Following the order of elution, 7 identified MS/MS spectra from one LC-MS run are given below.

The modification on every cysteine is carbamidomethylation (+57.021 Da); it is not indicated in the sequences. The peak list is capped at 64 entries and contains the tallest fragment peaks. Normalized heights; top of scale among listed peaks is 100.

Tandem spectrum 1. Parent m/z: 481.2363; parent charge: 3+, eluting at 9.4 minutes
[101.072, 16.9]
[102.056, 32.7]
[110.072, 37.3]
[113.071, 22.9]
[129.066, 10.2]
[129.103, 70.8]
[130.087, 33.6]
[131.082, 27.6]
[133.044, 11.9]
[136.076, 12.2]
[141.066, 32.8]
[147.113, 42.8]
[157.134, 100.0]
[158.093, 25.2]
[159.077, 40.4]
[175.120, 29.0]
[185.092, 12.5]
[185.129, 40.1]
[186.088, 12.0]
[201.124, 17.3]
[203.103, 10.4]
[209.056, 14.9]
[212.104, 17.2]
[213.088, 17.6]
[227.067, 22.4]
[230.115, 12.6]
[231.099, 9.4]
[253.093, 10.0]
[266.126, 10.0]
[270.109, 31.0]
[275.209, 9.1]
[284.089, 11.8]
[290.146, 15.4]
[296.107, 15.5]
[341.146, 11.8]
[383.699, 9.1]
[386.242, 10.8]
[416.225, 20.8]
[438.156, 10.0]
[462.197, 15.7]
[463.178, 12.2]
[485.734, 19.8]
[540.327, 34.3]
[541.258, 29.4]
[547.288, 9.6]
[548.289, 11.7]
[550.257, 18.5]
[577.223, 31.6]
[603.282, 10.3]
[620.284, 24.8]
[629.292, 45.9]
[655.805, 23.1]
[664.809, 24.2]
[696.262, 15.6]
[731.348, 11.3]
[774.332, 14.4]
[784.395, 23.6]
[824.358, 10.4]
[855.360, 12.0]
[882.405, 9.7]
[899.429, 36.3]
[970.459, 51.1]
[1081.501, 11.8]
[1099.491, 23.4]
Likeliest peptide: LAGTEADEDHQKK [99%]
Chemical formula: C59H96N18O24
Precursor mass error: +1.8 ppm
Peak labels: y1 = 147.11, y2 = 275.21, y4 = 540.33, y6 = 784.40, y7 = 899.43, y8 = 970.46, y8^2 = 485.73, y9^2 = 550.26, y11^2 = 629.29, y12^2 = 664.81, b2 = 185.13, y1-H2O = 129.10, y1-NH3 = 130.09, y3-NH3 = 386.24, y6-H2O^2 = 383.70, y7-NH3 = 882.41, y9-H2O = 1081.50, y11-H2O^2 = 620.28, y12-H2O^2 = 655.81, a2 = 157.13, int AG = 129.07, int GT-CO = 131.08, int GT-H2O = 141.07, int GT = 159.08, int TE-CO = 203.10, int AGT-H2O = 212.10, int TE-H2O = 213.09, int AGT = 230.12, int TE = 231.10, int DH = 253.09, int HQ = 266.13, Imm-Q = 101.07, Imm-E = 102.06, Imm-H = 110.07

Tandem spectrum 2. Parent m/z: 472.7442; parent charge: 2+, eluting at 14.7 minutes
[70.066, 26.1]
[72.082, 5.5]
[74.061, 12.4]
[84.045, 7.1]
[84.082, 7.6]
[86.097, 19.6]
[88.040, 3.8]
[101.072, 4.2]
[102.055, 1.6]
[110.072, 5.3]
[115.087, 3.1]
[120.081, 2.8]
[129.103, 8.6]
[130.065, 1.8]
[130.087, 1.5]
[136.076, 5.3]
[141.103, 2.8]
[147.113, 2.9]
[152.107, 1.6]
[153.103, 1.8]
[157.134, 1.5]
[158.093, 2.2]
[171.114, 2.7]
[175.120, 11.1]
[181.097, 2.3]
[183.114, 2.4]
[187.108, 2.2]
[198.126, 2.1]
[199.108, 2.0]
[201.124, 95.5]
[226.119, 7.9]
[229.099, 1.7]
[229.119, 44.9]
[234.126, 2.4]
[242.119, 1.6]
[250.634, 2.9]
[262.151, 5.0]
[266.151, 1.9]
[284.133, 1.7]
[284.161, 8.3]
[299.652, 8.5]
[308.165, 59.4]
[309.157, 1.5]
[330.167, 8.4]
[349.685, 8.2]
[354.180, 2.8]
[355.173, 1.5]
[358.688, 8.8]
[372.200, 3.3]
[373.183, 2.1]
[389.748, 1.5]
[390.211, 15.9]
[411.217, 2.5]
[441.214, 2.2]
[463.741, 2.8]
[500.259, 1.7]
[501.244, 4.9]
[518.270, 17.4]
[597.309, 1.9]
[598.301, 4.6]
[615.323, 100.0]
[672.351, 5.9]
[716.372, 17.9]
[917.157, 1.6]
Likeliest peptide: DLTPQQSR [99%]
Chemical formula: C38H65N13O15
Precursor mass error: +1.6 ppm
Peak labels: y1 = 175.12, y2 = 262.15, y3 = 390.21, y4 = 518.27, y5 = 615.32, y5^2 = 308.17, y6 = 716.37, y6^2 = 358.69, b2 = 229.12, b3 = 330.17, y1-NH3 = 158.09, y3-H2O = 372.20, y3-NH3 = 373.18, y4-H2O = 500.26, y4-NH3 = 501.24, y4-H2O^2 = 250.63, y5-H2O = 597.31, y5-NH3 = 598.30, y5-NH3^2 = 299.65, y6-H2O^2 = 349.69, a1 = 88.04, a2 = 201.12, precursor-H2O^2 = 463.74, int TP-CO = 171.11, int TP-H2O = 181.10, int PQ-CO = 198.13, int TP = 199.11, int PQ = 226.12, int PQQ = 354.18, int PQQS = 441.21, Imm-P = 70.07, Imm-T = 74.06, Imm-Q-NH3 = 84.05, Imm-L/I = 86.10, Imm-Q = 101.07

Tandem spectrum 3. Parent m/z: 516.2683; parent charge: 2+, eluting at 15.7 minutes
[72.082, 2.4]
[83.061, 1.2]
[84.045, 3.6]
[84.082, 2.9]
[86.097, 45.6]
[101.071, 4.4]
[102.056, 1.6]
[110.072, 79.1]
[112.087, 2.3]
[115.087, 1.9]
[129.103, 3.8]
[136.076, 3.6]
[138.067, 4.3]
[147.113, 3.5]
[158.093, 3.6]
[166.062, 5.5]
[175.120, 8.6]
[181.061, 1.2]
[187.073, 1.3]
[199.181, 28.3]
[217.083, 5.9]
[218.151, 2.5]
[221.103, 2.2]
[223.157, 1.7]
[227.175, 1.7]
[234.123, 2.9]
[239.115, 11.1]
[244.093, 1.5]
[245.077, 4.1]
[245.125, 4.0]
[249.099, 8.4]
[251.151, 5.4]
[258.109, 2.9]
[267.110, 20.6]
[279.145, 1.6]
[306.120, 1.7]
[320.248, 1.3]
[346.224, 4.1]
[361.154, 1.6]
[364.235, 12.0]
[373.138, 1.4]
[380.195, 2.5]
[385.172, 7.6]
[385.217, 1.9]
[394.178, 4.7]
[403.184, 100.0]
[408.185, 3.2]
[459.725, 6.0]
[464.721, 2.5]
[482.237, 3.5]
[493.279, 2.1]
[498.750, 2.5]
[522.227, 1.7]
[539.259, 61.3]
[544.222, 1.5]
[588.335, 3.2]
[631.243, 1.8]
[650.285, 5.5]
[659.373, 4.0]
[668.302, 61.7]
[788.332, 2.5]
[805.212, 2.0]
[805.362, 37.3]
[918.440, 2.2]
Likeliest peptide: LIHEGGYSR [99%]
Chemical formula: C45H70N14O14
Precursor mass error: +2.4 ppm
Peak labels: y1 = 175.12, y4 = 482.24, y5 = 539.26, y6 = 668.30, y7 = 805.36, y7^2 = 403.18, y8 = 918.44, y8^2 = 459.73, b2 = 227.18, b3 = 364.24, b4 = 493.28, y1-NH3 = 158.09, y2-NH3 = 245.13, y3-NH3 = 408.19, y5-NH3 = 522.23, y6-H2O = 650.29, y7-NH3 = 788.33, y7-H2O^2 = 394.18, b3-H2O = 346.22, a2 = 199.18, int EG = 187.07, int IH-CO = 223.16, int HE-CO = 239.12, int EGG = 244.09, int HE-H2O = 249.10, int IH = 251.15, int HE = 267.11, int IHE = 380.20, Imm-E-H2O = 84.05, Imm-L/I = 86.10, Imm-E = 102.06, Imm-H = 110.07, Imm-R-NH3 = 112.09, Imm-Y = 136.08

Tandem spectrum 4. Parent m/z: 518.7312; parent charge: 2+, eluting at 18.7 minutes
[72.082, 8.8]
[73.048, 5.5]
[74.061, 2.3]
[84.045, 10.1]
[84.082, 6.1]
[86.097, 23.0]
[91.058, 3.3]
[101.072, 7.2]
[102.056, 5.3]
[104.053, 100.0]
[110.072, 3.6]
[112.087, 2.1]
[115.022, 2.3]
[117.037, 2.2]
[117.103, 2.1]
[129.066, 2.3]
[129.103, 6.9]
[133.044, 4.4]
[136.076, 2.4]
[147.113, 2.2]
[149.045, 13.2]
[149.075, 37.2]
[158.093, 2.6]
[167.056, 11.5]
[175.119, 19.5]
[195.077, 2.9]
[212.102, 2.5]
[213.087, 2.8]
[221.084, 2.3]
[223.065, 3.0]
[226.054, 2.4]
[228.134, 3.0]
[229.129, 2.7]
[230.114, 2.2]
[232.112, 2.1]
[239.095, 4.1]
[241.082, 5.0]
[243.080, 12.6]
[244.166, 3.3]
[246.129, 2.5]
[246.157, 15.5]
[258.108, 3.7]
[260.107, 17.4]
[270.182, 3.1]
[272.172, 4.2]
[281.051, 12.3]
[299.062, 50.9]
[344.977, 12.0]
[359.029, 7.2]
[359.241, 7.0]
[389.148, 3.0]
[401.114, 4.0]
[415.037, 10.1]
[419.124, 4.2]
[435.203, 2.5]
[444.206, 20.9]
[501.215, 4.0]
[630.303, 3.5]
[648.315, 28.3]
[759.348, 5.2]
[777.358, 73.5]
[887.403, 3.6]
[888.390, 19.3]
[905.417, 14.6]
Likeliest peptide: MQEECIAR [99%]
Chemical formula: C40H69N13O15S2
Precursor mass error: +0.1 ppm
Peak labels: y1 = 175.12, y2 = 246.16, y3 = 359.24, y5 = 648.32, y6 = 777.36, y7 = 905.42, b2 = 260.11, b3 = 389.15, y1-NH3 = 158.09, y2-NH3 = 229.13, y5-H2O = 630.30, y6-H2O = 759.35, y7-H2O = 887.40, y7-NH3 = 888.39, y7-H2O^2 = 444.21, b2-NH3 = 243.08, a2 = 232.11, int QE-CO = 230.11, int QE = 258.11, int EEC-H2O = 401.11, int EEC = 419.12, Imm-E-H2O = 84.05, Imm-L/I = 86.10, Imm-Q = 101.07, Imm-E = 102.06, Imm-M = 104.05, Imm-R-NH3 = 112.09, Imm-C(cam) = 133.04

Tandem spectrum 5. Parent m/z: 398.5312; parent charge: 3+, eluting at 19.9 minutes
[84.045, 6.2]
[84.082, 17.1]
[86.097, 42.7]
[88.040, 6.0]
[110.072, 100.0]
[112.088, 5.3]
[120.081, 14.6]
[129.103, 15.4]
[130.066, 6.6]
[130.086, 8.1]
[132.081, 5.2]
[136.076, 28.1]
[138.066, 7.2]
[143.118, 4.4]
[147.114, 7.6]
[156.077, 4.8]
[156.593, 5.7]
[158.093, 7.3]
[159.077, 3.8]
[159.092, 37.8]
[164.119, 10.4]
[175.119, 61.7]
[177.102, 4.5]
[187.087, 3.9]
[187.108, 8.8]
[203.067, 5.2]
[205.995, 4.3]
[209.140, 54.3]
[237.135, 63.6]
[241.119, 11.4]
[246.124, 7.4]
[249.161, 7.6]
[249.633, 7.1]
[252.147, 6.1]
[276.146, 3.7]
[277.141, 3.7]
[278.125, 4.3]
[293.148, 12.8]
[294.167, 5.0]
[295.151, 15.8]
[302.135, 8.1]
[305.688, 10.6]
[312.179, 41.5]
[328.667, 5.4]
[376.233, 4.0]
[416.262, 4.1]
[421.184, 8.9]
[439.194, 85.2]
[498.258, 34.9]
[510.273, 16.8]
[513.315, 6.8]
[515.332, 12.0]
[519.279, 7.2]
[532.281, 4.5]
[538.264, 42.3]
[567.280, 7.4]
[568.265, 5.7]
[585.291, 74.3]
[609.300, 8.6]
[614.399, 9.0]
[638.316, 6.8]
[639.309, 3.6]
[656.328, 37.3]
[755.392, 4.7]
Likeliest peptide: HVSDVASWHR [99%]
Chemical formula: C52H76N18O15
Precursor mass error: -1.7 ppm
Peak labels: y1 = 175.12, y2 = 312.18, y2^2 = 156.59, y3 = 498.26, y3^2 = 249.63, y4 = 585.29, y4^2 = 293.15, y5 = 656.33, y5^2 = 328.67, y6 = 755.39, b2 = 237.14, b4 = 439.19, b5 = 538.26, b6 = 609.30, y1-NH3 = 158.09, y2-H2O = 294.17, y2-NH3 = 295.15, y3-NH3^2 = 241.12, y4-H2O = 567.28, y4-NH3 = 568.27, y5-H2O = 638.32, b4-H2O = 421.18, a2 = 209.14, int AS = 159.08, int VS = 187.11, int SD = 203.07, int VSD = 302.14, Imm-D = 88.04, Imm-H = 110.07, Imm-R-NH3 = 112.09, Imm-W = 159.09

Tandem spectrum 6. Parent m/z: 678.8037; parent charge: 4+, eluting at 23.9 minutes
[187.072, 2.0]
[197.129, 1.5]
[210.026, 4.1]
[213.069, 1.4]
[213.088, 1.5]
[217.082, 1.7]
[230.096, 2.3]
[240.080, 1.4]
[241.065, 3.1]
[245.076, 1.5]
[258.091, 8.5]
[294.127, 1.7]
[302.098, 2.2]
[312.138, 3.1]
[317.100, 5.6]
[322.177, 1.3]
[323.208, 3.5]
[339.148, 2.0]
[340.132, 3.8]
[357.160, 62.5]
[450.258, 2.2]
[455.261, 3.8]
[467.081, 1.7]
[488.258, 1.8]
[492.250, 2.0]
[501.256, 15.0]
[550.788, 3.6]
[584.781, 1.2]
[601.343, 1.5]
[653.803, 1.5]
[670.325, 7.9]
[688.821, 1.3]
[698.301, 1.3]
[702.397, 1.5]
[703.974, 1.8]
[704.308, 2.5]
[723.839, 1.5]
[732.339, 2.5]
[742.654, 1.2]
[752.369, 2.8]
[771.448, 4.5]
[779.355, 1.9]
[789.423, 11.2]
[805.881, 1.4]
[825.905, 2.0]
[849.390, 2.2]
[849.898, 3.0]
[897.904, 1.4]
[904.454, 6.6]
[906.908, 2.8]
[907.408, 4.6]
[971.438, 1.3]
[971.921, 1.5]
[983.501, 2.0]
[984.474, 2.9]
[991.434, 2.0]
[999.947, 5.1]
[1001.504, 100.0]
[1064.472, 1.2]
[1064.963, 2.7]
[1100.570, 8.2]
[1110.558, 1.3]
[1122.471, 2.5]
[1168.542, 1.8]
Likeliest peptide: AVLGEDEGEDSFSAHEQQHNDNKR [90%]
Chemical formula: C110H166N36O45
Precursor mass error: +1.8 ppm
Peak labels: y9 = 1168.54, y9^2 = 584.78, y11^2 = 688.82, y12^2 = 732.34, y13^2 = 805.88, y14^2 = 849.39, y15^2 = 906.91, y16^2 = 971.44, y17^2 = 999.95, y18^2 = 1064.47, y12-NH3^2 = 723.84, y15-H2O^2 = 897.90, y17-NH3^2 = 991.43, b4-H2O = 323.21, y14^2 13C = 849.90, y15^2 13C = 907.41
Probable second peptide in the scan: CPVPDSTINAQR/2 at m/z 679.33, with b2 = 258.09, b3 = 357.16, y4 = 488.26, y5 = 601.34, y6 = 702.40, y7 = 789.42, y8 = 904.45, y9 = 1001.50, y10 = 1100.57

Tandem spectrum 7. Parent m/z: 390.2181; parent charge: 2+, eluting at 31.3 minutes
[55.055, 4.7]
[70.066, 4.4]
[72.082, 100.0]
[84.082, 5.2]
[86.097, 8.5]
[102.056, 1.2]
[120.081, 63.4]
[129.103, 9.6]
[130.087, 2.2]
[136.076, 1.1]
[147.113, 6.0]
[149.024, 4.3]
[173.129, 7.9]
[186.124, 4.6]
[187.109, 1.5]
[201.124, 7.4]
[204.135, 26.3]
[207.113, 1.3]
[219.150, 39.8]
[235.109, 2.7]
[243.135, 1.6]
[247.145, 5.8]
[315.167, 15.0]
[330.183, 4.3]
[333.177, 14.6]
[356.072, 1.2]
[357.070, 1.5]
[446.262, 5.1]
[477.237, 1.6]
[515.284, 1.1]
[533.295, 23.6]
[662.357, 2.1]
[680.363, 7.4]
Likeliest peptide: VFSLEGK [99%]
Chemical formula: C36H58N8O11
Precursor mass error: -1.1 ppm
Peak labels: y1 = 147.11, y2 = 204.14, y3 = 333.18, y4 = 446.26, y5 = 533.30, y6 = 680.36, b2 = 247.15, y1-H2O = 129.10, y1-NH3 = 130.09, y2-H2O = 186.12, y2-NH3 = 187.11, y3-H2O = 315.17, y5-H2O = 515.28, y6-H2O = 662.36, a2 = 219.15, int SL-CO = 173.13, int SL = 201.12, int FS-CO = 207.11, int FS = 235.11, int LE = 243.14, int FSLE = 477.24, Imm-V = 72.08, Imm-K-NH3 = 84.08, Imm-L/I = 86.10, Imm-E = 102.06, Imm-F = 120.08

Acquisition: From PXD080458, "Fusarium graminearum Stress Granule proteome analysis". The analysed material came from Fusarium graminearum. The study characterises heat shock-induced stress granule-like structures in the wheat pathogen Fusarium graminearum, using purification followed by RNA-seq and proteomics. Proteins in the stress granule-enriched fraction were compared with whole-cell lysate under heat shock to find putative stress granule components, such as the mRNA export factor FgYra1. Conditions of this sample: extract: stress granule-enriched fraction. Proteins were subjected to digestion with trypsin. What were the spectra measured on? Q Exactive.